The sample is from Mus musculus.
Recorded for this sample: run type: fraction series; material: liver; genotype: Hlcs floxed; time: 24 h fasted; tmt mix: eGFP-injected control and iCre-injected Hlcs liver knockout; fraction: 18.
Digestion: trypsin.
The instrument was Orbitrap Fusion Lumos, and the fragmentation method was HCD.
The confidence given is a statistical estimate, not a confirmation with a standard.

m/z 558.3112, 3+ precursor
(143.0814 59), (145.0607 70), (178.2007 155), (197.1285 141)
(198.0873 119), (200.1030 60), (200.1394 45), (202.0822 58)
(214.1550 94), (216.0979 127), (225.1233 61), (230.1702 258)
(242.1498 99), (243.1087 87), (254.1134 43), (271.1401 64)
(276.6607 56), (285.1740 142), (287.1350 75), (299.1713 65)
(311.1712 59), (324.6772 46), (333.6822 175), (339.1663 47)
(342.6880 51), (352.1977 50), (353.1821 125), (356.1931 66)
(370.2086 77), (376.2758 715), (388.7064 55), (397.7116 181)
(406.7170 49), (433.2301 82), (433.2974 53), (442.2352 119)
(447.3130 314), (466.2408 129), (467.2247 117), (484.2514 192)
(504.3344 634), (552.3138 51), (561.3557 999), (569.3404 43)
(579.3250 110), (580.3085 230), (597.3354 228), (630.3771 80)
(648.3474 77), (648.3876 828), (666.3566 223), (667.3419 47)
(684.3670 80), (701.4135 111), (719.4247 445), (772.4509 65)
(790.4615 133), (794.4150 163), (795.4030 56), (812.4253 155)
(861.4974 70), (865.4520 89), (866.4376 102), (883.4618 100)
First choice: QLQNISQAAASGGAK(tmt)
Conf.: very strong, 99%
Mods: a TMT 6/10/11-plex tag on K15
Molecular formula: C67[13C]4H122N21[15N]O24
Mass error: +0.6 ppm
Taxon: Mus musculus
Measured neutral mass: 1671.912 Da
Ions assigned:
(143.0814 59) (internal AA), (145.0607 70) (internal SG), (178.2007 155) (unassigned), (197.1285 141) (unassigned)
(198.0873 119) (internal SQ-H2O), (200.1030 60) (internal QA), (200.1394 45) (unassigned), (202.0822 58) (internal SGG)
(214.1550 94) (a2), (216.0979 127) (internal SQ), (225.1233 61) (b2-NH3), (230.1702 258) (tag ion)
(242.1498 99) (b2), (243.1087 87) (internal QN), (254.1134 43) (unassigned), (271.1401 64) (internal QAA)
(276.6607 56) (unassigned), (285.1740 142) (unassigned), (287.1350 75) (internal SQA), (299.1713 65) (unassigned)
(311.1712 59) (unassigned), (324.6772 46) (unassigned), (333.6822 175) (unassigned), (339.1663 47) (unassigned)
(342.6880 51) (unassigned), (352.1977 50) (b3-H2O), (353.1821 125) (b3-NH3), (356.1931 66) (internal LQN)
(370.2086 77) (b3), (376.2758 715) (y1), (388.7064 55) (unassigned), (397.7116 181) (unassigned)
(406.7170 49) (unassigned), (433.2301 82) (unassigned), (433.2974 53) (unassigned), (442.2352 119) (unassigned)
(447.3130 314) (y2), (466.2408 129) (b4-H2O), (467.2247 117) (b4-NH3), (484.2514 192) (b4)
(504.3344 634) (y3), (552.3138 51) (unassigned), (561.3557 999) (y4), (569.3404 43) (a5)
(579.3250 110) (b5-H2O), (580.3085 230) (b5-NH3), (597.3354 228) (b5), (630.3771 80) (y5-H2O)
(648.3474 77) (unassigned), (648.3876 828) (y5), (666.3566 223) (b6-H2O), (667.3419 47) (b6-NH3)
(684.3670 80) (b6), (701.4135 111) (y6-H2O), (719.4247 445) (y6), (772.4509 65) (y7-H2O)
(790.4615 133) (y7), (794.4150 163) (b7-H2O), (795.4030 56) (b7-NH3), (812.4253 155) (b7)
(861.4974 70) (y8), (865.4520 89) (b8-H2O), (866.4376 102) (b8-NH3), (883.4618 100) (b8)